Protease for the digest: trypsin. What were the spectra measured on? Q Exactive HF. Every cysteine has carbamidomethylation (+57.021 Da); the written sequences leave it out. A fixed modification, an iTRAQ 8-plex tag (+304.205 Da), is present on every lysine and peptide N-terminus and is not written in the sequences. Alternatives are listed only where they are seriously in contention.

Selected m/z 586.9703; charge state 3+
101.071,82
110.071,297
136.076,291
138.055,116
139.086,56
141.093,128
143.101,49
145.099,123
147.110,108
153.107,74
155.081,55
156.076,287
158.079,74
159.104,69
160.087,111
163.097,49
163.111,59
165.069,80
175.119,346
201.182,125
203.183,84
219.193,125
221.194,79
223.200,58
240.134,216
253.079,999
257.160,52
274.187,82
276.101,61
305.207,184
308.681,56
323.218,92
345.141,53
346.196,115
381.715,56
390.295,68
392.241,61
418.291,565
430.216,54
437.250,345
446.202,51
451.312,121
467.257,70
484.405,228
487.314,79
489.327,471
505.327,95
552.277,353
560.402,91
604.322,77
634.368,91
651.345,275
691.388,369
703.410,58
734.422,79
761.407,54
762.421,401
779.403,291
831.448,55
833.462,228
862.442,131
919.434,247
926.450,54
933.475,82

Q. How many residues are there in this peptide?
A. Residues: 13.

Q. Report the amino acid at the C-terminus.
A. Arginine, written R.

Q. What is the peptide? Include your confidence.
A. ISEGAAM(ox)QVDYVR (prob. 99%)

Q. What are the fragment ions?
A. 101.071 (Imm-Q), 136.076 (Imm-Y), 175.119 (y1), 257.160 (y2-NH3), 274.187 (y2), 276.101 (internal M(ox)Q), 345.141 (internal SEGA), 418.291 (b1), 437.250 (y3), 487.314 (b2-H2O), 505.327 (b2), 552.277 (y4), 634.368 (b3), 651.345 (y5), 691.388 (b4), 762.421 (b5), 779.403 (y6), 833.462 (b6), 862.442 (y7-CH4SO), 933.475 (y8-CH4SO)

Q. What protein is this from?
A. Beta-1,3-glucan binding protein (C7M84_006199, A0A423TFV7), residues 375 to 387; the same sequence is also encoded elsewhere (other genes: 4).

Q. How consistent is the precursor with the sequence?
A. The calculated m/z is 586.9714, so the error is -1.9 ppm.

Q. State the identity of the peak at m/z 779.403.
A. The peak at m/z 779.403 belongs to y6, i.e. the last 6 residues (QVDYVR), charge 1+.